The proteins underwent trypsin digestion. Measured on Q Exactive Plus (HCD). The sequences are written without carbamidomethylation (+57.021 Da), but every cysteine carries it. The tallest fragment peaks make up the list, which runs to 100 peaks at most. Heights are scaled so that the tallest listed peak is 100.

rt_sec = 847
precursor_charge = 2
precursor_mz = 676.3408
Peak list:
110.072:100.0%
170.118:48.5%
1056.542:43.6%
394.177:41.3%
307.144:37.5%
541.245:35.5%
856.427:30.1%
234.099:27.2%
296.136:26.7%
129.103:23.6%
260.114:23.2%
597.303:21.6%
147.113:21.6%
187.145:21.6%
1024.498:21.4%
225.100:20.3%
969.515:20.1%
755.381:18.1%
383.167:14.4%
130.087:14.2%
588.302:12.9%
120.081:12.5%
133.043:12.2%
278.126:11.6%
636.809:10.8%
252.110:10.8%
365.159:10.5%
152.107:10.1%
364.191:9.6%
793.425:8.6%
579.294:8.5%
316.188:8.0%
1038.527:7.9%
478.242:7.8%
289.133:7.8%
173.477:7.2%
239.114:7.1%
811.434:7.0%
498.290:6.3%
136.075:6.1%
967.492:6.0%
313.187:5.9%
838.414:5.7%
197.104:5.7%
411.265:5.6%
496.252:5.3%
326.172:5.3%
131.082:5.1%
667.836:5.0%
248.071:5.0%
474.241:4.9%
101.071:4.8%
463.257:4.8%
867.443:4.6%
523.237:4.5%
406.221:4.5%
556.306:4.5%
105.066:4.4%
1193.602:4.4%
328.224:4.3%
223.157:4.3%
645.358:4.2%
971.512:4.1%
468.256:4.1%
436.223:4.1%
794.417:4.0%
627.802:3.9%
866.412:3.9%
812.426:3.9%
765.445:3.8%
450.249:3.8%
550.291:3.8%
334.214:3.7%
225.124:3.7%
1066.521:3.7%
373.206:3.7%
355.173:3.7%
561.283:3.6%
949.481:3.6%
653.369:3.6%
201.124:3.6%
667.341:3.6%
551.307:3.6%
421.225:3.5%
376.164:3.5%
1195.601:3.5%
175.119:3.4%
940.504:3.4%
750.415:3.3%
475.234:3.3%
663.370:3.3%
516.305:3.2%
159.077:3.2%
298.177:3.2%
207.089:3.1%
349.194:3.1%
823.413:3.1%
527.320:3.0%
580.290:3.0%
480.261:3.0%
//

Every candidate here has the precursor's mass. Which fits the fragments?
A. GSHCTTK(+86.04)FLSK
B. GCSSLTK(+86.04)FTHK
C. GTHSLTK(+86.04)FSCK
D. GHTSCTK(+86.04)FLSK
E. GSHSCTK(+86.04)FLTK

Option: C; peptide: GTHSLTK(+86.04)FSCK. For the b and y ions, the match counts are 1 for A, 1 for B, 16 for C, 6 for D and 1 for E.

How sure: 90%
Interpreted peaks:
  147.11 y1 +K
  307.14 y2 +C
  394.18 y3 +S
  541.25 y4 +F
  755.38 y5 +K(+86.04)
  856.43 y6 +T
  969.52 y7 +L
  1056.54 y8 +S
  1193.60 y9 +H
  159.08 b2 +GT
  296.14 b3 +H
  383.17 b4 +S
  496.25 b5 +L
  597.30 b6 +T
  811.43 b7 +K(+86.04)
  406.22 b7(2+)
  129.10 y1-H2O
  130.09 y1-NH3
  289.13 y2-H2O
  376.16 y3-H2O
  523.24 y4-H2O
  838.41 y6-H2O
  1038.53 y8-H2O
  588.30 y9-H2O(2+)
  278.13 b3-H2O
  365.16 b4-H2O
  478.24 b5-H2O
  579.29 b6-H2O
  793.43 b7-H2O
  131.08 a2
  355.17 a4
  468.26 a5
  667.34 precursor-H2O(2+)
  197.10 internal HS-CO
  201.12 internal SL
  207.09 internal HS-H2O
  225.10 internal HS
  239.11 internal TH
  248.07 internal SC
  298.18 internal TK(+86.04)-H2O
  316.19 internal TK(+86.04)
  463.26 internal TK(+86.04)F
  516.31 internal SLTK(+86.04)
  550.29 internal TK(+86.04)FS
  110.07 immonium H
  120.08 immonium F
  133.04 immonium C(cam)
  667.84 precursor-H2O(2+) 13C